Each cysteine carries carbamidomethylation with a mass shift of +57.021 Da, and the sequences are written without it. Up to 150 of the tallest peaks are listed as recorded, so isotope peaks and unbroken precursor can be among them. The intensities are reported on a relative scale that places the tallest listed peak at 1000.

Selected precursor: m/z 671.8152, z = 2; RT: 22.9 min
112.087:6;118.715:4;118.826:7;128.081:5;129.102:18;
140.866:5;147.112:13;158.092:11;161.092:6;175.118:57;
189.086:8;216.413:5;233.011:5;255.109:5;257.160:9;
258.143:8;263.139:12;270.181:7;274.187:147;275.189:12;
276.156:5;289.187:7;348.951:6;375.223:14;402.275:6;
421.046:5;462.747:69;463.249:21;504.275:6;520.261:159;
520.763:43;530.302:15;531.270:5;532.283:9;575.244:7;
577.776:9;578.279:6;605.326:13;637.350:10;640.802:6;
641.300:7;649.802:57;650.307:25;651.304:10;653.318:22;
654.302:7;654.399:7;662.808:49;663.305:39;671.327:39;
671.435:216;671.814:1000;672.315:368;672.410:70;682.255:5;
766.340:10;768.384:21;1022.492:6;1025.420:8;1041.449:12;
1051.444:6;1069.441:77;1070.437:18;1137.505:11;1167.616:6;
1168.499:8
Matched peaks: 112.087 [immonium R-NH3], 158.092 [y1-NH3], 161.092 [a2], 175.118 [y1], 189.086 [b2], 257.160 [y2-NH3], 274.187 [y2], 275.189 [y2 isotope], 462.747 [y7^2], 463.249 [y7^2 isotope], 504.275 [y4], 520.261 [y8^2], 520.763 [y8^2 isotope], 575.244 [b5], 577.776 [y9^2], 578.279 [y9^2 isotope], 605.326 [y5], 662.808 [precursor-H2O^2], 663.305 [precursor-H2O^2 isotope], 671.814 [precursor^2], 672.315 [precursor^2 isotope], 768.384 [y6], 1022.492 [y8-NH3], 1041.449 [a9], 1051.444 [b9-H2O], 1069.441 [b9], 1070.437 [b9 isotope], 1137.505 [y9-NH3], 1168.499 [b10]
Call: TSDDRYTTEVR, near certain
Error: -0.2 ppm; Share of listed intensity explained: 77%; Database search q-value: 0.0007; Source protein: PrpF protein (Mp_3g18680, A0AAF6B2A2); Position in protein: 151-161; Taxon: Marchantia polymorpha

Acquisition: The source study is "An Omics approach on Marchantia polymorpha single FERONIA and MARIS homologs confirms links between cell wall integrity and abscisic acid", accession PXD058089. The material is from Marchantia polymorpha. Experimental condition: run type: fraction series; material: thallus with rhizoids; pooled conditions: Tak-1, Tak-2, Mpfer-1, Mpmri-1; extract: strong cation exchange fractionation; fraction: SCX fraction 7. The protein sample was treated with trypsin for digestion. The instrument was Q Exactive Plus, and the fragmentation method was HCD.